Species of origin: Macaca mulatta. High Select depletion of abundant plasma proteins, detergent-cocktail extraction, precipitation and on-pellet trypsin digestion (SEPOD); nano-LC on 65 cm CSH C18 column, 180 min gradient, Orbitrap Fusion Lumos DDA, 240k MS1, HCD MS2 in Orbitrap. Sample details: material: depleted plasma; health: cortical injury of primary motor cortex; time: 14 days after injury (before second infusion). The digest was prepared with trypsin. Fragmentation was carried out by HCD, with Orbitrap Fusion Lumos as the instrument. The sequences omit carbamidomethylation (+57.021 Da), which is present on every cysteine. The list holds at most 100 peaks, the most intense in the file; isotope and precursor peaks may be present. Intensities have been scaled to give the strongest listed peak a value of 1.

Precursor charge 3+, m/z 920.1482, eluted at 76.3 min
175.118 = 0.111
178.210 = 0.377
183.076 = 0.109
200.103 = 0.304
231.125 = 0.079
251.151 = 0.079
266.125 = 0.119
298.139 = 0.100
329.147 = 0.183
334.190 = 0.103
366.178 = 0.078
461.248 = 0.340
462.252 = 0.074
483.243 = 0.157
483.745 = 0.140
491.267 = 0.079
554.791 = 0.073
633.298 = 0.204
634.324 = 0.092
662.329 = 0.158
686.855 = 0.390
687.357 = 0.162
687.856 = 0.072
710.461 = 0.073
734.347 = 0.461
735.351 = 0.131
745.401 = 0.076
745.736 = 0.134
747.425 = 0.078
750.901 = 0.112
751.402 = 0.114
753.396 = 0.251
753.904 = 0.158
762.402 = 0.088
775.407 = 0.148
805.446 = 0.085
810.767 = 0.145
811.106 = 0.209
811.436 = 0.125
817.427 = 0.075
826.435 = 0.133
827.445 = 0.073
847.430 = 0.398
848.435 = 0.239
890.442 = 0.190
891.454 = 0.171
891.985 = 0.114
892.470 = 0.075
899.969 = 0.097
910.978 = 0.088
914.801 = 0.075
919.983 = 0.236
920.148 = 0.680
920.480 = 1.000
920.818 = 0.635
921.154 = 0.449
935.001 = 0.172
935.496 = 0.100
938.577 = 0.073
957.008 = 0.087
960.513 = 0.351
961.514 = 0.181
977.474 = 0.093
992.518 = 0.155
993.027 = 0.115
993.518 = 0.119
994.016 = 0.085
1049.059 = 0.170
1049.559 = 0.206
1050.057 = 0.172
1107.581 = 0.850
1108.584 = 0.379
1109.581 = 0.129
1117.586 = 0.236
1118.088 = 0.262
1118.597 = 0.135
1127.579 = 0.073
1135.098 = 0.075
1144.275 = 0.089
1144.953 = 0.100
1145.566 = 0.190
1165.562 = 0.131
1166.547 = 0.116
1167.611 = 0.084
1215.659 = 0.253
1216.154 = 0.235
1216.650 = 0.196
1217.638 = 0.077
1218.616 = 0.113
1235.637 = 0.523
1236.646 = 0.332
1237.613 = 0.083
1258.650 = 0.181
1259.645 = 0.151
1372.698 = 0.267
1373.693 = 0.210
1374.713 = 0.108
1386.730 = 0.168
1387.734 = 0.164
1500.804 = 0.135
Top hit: AQEPVHLDSPAIKHQFLLTGDTQGR (prob. 0.99)
Elemental formula: C121H192N36O38; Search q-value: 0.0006; Measured neutral mass: 2757.423 Da; Residues whose order the peaks leave open: A1-Q2, P4-V5, P10-A11, G20-D21, T22-G24
Peak labels: 175.118 [y1], 461.248 [y4], 231.125 [y4²⁺], 633.298 [y6], 734.347 [y7], 847.430 [y8], 960.513 [y9], 1107.581 [y10], 1235.637 [y11], 1372.698 [y12], 686.855 [y12²⁺], 1500.804 [y13], 750.901 [y13²⁺], 935.001 [y17²⁺], 992.518 [y18²⁺], 1049.059 [y19²⁺], 1117.586 [y20²⁺], 1215.659 [y22²⁺], 810.767 [y22³⁺], 200.103 [b2], 329.147 [b3], 662.329 [b6], 775.407 [b7], 890.442 [b8], 977.474 [b9], 1145.566 [b11], 1258.650 [b12], 1386.730 [b13], 762.402 [b14²⁺], 826.435 [b15²⁺], 899.969 [b16²⁺], 1217.638 [y11-H2O], 1218.616 [y11-NH3], 183.076 [b2-NH3], 753.396 [b14-H2O²⁺], 817.427 [b15-H2O²⁺], 920.148 [parent³⁺], 251.151 [int HL], 266.125 [int HQ], 334.190 [int PVH], 366.178 [int HLD], 462.252 [y4 isotope], 687.357 [y12²⁺ isotope], 687.856 [y12²⁺ 2nd isotope], 735.351 [y7 isotope], 751.402 [y13²⁺ isotope], 753.904 [b14-H2O²⁺ isotope], 811.106 [y22³⁺ isotope], 811.436 [y22³⁺ 2nd isotope], 848.435 [y8 isotope], 920.480 [parent³⁺ isotope], 920.818 [parent³⁺ 2nd isotope], 921.154 [parent³⁺ 3rd isotope], 935.496 [y17²⁺ isotope], 961.514 [y9 isotope], 993.027 [y18²⁺ isotope], 1049.559 [y19²⁺ isotope], 1050.057 [y19²⁺ 2nd isotope], 1108.584 [y10 isotope], 1109.581 [y10 2nd isotope], 1118.088 [y20²⁺ isotope], 1118.597 [y20²⁺ 2nd isotope], 1216.154 [y22²⁺ isotope], 1216.650 [y22²⁺ 2nd isotope], 1236.646 [y11 isotope], 1259.645 [b12 isotope], 1373.693 [y12 isotope], 1387.734 [b13 isotope]